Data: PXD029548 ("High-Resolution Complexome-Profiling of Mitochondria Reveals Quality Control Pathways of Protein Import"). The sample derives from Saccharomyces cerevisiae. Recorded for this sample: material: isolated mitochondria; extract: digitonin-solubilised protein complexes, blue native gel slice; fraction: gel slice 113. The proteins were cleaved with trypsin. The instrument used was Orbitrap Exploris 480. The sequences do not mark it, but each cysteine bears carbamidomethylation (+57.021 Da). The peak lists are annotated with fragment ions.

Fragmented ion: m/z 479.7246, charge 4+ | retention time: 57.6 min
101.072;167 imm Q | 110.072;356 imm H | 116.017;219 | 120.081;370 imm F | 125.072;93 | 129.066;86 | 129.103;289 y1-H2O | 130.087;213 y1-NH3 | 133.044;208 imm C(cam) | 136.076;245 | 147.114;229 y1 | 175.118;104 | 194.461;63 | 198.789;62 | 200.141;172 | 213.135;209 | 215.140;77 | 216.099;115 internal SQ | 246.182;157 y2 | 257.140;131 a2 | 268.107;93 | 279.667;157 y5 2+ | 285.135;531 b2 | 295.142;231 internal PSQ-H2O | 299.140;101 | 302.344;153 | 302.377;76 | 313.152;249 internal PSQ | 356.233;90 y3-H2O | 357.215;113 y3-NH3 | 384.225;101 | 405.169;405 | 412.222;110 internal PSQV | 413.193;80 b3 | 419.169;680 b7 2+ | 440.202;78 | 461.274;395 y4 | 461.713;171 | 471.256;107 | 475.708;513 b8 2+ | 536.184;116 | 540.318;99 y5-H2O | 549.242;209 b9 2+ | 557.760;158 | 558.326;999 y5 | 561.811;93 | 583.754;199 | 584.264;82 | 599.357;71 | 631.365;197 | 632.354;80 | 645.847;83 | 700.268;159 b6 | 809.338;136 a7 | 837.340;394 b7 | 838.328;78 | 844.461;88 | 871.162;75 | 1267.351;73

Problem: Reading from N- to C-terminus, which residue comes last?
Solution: The residue is lysine (K).

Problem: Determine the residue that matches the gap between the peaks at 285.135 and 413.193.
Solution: A difference of 128.058 is observed; it matches glutamine (Q), residue mass 128.059.

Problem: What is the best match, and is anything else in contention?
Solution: FHQDDGHIFCTPSQVK (confident)

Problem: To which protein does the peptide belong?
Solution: Threonine--tRNA ligase, mitochondrial (MST1, P07236), residues 178 to 193.

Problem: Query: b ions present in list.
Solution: b2, b3, b6, b7, b8 and b9.

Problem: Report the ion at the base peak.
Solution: m/z 558.326 is identified as y5, representing the last 5 residues (PSQVK), charge 1+.

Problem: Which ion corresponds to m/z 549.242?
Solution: The ion b9 2+ accounts for m/z 549.242: the first 9 residues (FHQDDGHIF), charge 2+.